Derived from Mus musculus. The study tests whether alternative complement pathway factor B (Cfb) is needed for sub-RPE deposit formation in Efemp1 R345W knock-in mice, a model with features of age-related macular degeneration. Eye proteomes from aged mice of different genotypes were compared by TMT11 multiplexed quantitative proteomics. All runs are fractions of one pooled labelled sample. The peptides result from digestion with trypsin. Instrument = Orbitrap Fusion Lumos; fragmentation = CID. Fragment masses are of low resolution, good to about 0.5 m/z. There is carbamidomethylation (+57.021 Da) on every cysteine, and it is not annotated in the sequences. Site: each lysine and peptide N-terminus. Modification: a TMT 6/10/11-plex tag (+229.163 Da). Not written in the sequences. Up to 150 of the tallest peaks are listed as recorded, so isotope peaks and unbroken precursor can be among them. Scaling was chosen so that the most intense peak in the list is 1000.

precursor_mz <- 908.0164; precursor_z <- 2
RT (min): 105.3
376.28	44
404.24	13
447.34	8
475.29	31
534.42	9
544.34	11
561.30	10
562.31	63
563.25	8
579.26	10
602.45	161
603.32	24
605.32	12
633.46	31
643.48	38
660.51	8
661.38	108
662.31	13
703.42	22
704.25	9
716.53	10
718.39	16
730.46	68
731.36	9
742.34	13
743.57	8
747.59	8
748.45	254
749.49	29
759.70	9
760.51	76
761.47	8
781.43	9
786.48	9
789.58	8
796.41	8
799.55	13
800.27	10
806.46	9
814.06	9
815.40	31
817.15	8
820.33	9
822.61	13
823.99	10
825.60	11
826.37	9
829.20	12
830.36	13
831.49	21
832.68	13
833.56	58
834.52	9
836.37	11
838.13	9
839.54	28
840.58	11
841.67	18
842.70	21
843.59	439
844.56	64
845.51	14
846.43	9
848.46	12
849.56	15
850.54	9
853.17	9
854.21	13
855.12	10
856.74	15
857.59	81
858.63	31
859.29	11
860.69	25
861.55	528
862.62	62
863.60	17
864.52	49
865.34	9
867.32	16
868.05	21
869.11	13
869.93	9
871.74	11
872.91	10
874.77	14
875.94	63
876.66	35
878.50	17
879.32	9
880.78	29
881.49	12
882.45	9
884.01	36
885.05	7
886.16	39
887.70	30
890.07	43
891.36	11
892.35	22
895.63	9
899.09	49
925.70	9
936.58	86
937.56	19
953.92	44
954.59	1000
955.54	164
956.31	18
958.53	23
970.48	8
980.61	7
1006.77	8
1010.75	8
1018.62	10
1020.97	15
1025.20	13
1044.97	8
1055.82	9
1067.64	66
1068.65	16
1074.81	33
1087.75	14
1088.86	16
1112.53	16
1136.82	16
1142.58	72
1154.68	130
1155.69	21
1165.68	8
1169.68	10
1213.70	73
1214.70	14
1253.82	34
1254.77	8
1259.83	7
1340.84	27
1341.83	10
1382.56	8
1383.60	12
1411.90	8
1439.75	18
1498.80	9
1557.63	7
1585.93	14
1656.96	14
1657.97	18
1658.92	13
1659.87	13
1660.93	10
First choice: SSASVSLPPGTPEK [99%]
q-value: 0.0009 | Protein's organism: Mus musculus | Precursor neutral mass: 1814.018 Da
Fragment annotation: y3 at 602.45 | y4 at 703.42 | y5 at 760.51 | y6 at 857.59 | y7 at 954.59 | y8 at 1067.64 | y9 at 1154.68 | y10 at 1253.82 | y11 at 1340.84 | b3 at 475.29 | b4 at 562.31 | b5 at 661.38 | b6 at 748.45 | b7 at 861.55 | b8 at 958.53 | b11 at 1213.70 | y6-H2O at 839.54 | y7-H2O at 936.58 | b5-H2O at 643.48 | b6-H2O at 730.46 | b7-H2O at 843.59 | a5 at 633.46 | a7 at 833.56 | prec-H2O^2+ at 899.09 | b4 iso1 at 563.25 | y3 iso1 at 603.32 | b5 iso1 at 662.31 | y4 iso1 at 704.25 | b6-H2O iso1 at 731.36 | b6 iso1 at 749.49 | y5 iso1 at 761.47 | y6-H2O iso1 at 840.58 | b7-H2O iso1 at 844.56 | y6 iso1 at 858.63 | b7 iso1 at 862.62 | y7 iso1 at 955.54 | y8 iso1 at 1068.65 | y9 iso1 at 1155.69 | b11 iso1 at 1214.70 | y10 iso1 at 1254.77 | y11 iso1 at 1341.83